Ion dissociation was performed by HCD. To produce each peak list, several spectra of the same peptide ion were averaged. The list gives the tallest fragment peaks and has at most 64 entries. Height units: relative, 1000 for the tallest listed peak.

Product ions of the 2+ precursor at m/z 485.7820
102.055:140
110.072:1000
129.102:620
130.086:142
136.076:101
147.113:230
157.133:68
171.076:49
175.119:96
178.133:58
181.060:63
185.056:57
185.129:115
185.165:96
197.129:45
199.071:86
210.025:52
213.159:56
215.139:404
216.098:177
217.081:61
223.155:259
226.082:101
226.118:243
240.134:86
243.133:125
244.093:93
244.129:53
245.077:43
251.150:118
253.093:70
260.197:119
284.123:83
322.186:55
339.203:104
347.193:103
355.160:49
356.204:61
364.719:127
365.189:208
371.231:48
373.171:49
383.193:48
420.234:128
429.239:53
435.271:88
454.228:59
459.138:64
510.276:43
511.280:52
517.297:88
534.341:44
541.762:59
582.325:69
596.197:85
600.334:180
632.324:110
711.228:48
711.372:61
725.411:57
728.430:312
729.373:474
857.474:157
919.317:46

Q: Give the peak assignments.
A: 129.102 = y(1)-18, 215.139 = a(2), 728.430 = y(6), 147.113 = y(1), 600.334 = y(5), 857.474 = y(7), 130.086 = y(1)-17, 102.055 = immonium E, 420.234 = y(7)-18^2, 364.719 = y(6)^2, 243.133 = b(2), 260.197 = y(2), 339.203 = internal PQL, 582.325 = y(5)-18, 711.372 = b(6), 356.204 = y(6)-17^2, 454.228 = internal DPQL, 429.239 = y(7)^2, 373.171 = internal EKD, 355.160 = internal EKD-18, 371.231 = b(3)

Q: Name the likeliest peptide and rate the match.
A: LEKDPQLK
Estimated probability: 0.99